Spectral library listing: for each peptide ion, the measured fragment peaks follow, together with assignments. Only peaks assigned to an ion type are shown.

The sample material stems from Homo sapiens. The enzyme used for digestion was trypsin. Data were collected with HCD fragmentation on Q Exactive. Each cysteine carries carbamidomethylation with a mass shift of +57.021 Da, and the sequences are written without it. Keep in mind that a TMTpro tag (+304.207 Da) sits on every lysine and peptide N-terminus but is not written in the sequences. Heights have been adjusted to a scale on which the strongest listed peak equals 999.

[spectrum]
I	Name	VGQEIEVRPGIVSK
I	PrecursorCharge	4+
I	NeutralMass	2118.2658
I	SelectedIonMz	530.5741
#	mz	Intensity	Annotation
1	101.071	143	Imm-Q
2	102.055	438	Imm-E
3	112.087	65	Imm-R-NH3
4	155.081	95	int PG
5	186.087	122	int GQ
6	215.139	92	int EI-CO
7	243.134	67	int EI
8	268.165	68	int PGI
9	269.679	55	y2++
10	305.214	372	tag ion
11	376.288	316	a1
12	385.219	102	int EVR
13	404.282	930	b1
14	451.319	520	y1
15	461.304	641	b2
16	498.303	53	int IEVR
17	538.351	999	y2
18	561.367	183	a3
19	580.377	314	y8++
20	589.362	679	b3
21	608.354	80	b8++
22	635.893	67	y9-H2O++
23	637.420	141	y3
24	644.898	473	y9++
25	676.880	54	b10-NH3++
26	685.391	200	b10++
27	690.410	186	a4
28	701.378	85	b4-NH3
29	701.441	184	y10++
30	718.405	719	b4
31	741.933	109	b11++
32	765.961	64	y11++
33	766.464	72	y11++ isotope
34	904.578	101	y6
35	960.530	55	b6
ID confidence: 0.99

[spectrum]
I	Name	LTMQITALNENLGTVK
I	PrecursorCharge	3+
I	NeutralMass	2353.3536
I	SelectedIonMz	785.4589
#	mz	Intensity	Annotation
1	101.071	112	Imm-Q
2	102.055	40	Imm-E
3	104.053	164	Imm-M
4	157.133	39	int AL-CO
5	173.092	47	int TA
6	185.128	37	int AL
7	197.128	143	int IT-H2O
8	200.139	69	int LN-CO
9	215.139	34	int IT
10	216.098	40	int NE-CO
11	226.082	95	int NE-H2O
12	228.134	130	int LN
13	244.093	217	int NE
14	260.107	48	int MQ
15	305.214	141	tag ion
16	357.176	71	int LNE
17	358.136	70	int NEN
18	390.303	66	a1
19	418.298	295	b1
20	451.320	861	y1
21	471.220	51	int LNEN
22	501.335	99	b2-H2O
23	519.346	456	b2
24	550.388	327	y2
25	622.391	46	a3
26	632.376	66	b3-H2O
27	650.386	443	b3
28	651.436	155	y3
29	690.447	117	y4-H2O
30	708.457	588	y4
31	750.451	91	a4
32	778.445	999	b4
33	821.540	83	y5
34	863.532	44	a5
35	891.529	275	b5
36	935.582	56	y6
37	974.566	89	b6-H2O
38	992.576	186	b6
39	1045.602	103	b7-H2O
40	1063.614	166	b7
41	1176.698	71	b8
ID confidence: 0.99

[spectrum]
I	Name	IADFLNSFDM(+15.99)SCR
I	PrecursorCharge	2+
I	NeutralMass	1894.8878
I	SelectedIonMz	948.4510
#	mz	Intensity	Annotation
1	112.087	64	Imm-R-NH3
2	120.081	148	Imm-F
3	158.092	77	y1-NH3
4	175.119	249	y1
5	305.214	341	tag ion
6	318.123	108	y2-NH3
7	334.139	48	int ADF
8	335.149	136	y2
9	390.303	391	a1
10	405.155	83	y3-NH3
11	418.298	587	b1
12	422.182	164	y3
13	489.336	156	b2
14	505.219	999	y4-CH4SO
15	569.217	118	y4
16	604.362	424	b3
17	620.246	63	y5-CH4SO
18	723.435	78	a4
19	751.430	215	b4
20	767.311	55	y6-CH4SO
21	854.346	88	y7-CH4SO
22	864.515	166	b5
23	916.452	468	parent-CH4SO++
24	968.388	106	y8-CH4SO
25	978.558	98	b6
26	1065.592	48	b7
27	1081.472	82	y9-CH4SO
28	1228.542	591	y10-CH4SO
29	1327.689	51	b9
30	1343.570	97	y11-CH4SO
31	1414.605	213	y12-CH4SO
ID confidence: 0.99

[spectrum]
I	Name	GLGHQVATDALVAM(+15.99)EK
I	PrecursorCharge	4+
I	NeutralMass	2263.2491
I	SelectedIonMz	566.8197
#	mz	Intensity	Annotation
1	101.071	155	Imm-Q
2	102.055	73	Imm-E
3	110.072	444	Imm-H
4	219.079	75	int AM(+15.99)
5	305.214	226	tag ion
6	332.203	69	y3-CH4SO++
7	335.203	181	b4++
8	364.202	61	y3++
9	399.233	999	b5++
10	448.767	539	b6++
11	451.320	820	y1
12	475.321	80	b2
13	484.286	312	b7++
14	525.805	141	b8-H2O++
15	532.341	266	b3
16	534.810	60	b8++
17	562.352	142	y2-H2O
18	580.362	464	y2
19	583.317	178	b9-H2O++
20	592.323	938	b9++
21	618.836	68	b10-H2O++
22	627.841	474	b10++
23	641.405	75	a4
24	663.400	140	y3-CH4SO
25	669.400	282	b4
26	684.384	59	b11++
27	734.437	159	y4-CH4SO
28	797.460	63	b5
29	798.436	79	y4
ID confidence: 0.99

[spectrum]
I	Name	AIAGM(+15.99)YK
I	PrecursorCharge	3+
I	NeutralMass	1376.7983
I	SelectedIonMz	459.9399
#	mz	Intensity	Annotation
1	136.076	582	Imm-Y
2	205.064	37	int GM(+15.99)
3	305.214	350	tag ion
4	348.256	164	a1
5	376.251	688	b1
6	451.319	999	y1
7	489.335	643	b2
8	560.372	228	b3
9	596.370	33	y2-H2O
10	614.382	375	y2
11	617.393	724	b4
12	764.428	33	b5
ID confidence: 0.98